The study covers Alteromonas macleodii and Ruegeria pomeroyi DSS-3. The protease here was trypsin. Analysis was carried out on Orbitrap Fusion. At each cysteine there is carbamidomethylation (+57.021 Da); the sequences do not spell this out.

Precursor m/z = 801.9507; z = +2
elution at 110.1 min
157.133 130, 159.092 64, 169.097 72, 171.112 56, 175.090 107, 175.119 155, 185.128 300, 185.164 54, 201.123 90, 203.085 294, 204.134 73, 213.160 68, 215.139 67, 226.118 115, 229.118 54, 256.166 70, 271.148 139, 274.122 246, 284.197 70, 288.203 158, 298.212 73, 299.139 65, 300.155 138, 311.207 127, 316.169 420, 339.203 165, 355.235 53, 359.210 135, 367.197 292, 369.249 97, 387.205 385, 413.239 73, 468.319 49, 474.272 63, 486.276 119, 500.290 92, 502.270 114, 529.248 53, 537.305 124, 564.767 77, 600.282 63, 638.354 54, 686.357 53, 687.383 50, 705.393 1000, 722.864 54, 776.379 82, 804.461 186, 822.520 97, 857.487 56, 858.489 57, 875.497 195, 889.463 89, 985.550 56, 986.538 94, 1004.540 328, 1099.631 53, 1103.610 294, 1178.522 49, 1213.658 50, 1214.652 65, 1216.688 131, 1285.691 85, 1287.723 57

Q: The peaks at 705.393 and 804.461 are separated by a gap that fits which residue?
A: The observed gap, 99.068, agrees with the residue mass of valine (V), 99.068.

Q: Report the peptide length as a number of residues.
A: 16 amino acid residues.

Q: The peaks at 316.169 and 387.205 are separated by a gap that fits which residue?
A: Measured gap 71.036 versus residue mass 71.037: a match to alanine (A).

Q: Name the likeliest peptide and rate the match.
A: {"IAMALVEAVPAGIYGK": 0.99}

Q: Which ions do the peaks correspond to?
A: 705.393: y7, 316.169: b3, 387.205: b4, 1004.540: y10, 185.128: b2, 203.085: AM internal, 1103.610: y11, 367.197: y3, 274.122: AMA internal, 875.497: y9, 804.461: y8, 339.203: AVPA internal, 300.155: VEA internal, 359.210: a4, 1216.688: y12, 157.133: a2, 537.305: y5, 226.118: PAG internal, 175.090: AM-CO internal, 986.538: y10-H2O, 500.290: b5, 201.123: VE-CO internal, 204.134: y2, 413.239: ALVE internal, 169.097: PA internal, 284.197: ALV internal, 213.160: LV internal, 1287.723: y13, 171.112: AV internal, 185.164: LV-CO internal, 229.118: VE internal

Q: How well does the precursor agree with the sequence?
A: The calculated m/z equals 801.9498; accordingly, the error equals +1.1 ppm.